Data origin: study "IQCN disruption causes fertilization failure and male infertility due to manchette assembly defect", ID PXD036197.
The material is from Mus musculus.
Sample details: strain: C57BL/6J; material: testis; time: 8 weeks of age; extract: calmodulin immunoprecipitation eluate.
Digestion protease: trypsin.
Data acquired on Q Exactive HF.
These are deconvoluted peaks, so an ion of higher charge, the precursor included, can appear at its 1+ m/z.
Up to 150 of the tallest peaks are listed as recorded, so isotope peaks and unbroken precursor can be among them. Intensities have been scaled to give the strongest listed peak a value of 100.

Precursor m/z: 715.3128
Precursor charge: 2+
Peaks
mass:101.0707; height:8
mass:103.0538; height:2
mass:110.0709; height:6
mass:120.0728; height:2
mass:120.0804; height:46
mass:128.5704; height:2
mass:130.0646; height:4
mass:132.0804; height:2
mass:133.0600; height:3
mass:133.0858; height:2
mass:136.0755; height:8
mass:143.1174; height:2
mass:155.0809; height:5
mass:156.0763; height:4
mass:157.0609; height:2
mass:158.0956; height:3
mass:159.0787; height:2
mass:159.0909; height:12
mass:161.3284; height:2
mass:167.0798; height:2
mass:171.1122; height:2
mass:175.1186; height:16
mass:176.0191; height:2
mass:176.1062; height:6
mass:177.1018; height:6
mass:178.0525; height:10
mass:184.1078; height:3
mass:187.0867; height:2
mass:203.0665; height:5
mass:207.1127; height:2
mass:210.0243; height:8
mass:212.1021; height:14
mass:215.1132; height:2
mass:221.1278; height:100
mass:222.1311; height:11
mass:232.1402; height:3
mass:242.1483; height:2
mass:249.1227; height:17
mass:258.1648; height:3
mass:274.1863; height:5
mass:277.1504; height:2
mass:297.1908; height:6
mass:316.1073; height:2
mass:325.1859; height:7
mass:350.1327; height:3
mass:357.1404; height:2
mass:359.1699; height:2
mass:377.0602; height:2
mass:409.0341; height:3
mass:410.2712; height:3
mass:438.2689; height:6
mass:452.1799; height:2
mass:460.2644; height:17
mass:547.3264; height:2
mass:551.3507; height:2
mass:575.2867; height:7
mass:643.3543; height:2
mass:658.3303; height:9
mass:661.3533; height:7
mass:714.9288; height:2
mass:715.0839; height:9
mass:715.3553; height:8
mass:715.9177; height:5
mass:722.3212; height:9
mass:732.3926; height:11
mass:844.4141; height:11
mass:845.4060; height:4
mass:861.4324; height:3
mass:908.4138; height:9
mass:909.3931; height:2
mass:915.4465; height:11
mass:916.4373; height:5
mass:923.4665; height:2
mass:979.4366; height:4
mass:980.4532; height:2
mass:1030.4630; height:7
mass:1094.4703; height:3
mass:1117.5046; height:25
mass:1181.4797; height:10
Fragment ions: {"175.1186": "y1 +R", "274.1863": "y2 +V", "460.2644": "y3 +W", "575.2867": "y4 +D", "722.3212": "y5 +M(ox)", "908.4138": "y6 +W", "979.4366": "y7 +A", "1094.4703": "y8 +D", "249.1227": "b2 +TF", "658.3303": "y5-CH4SO", "915.4465": "y7-CH4SO", "1030.4630": "y8-CH4SO", "1117.5046": "y9-CH4SO", "221.1278": "a2", "203.0665": "SD internal", "350.1327": "FSD internal", "120.0804": "immonium F", "159.0909": "immonium W", "222.1311": "a2+i"}
Ranking:
1) TFSDAWM(ox)DWVR (firm, 99%)
Modified residues: oxidation on M7
Formula: C65H88N16O19S
Theoretical neutral mass: 1428.6132 Da
Precursor mass error: -1.5 ppm
Intensity explained: 56%
Bond coverage: 9 of 10
Neutral mass: 1428.611 Da
Cleavage: one end was not made by the enzyme
Residues the ladder does not order: T1-F2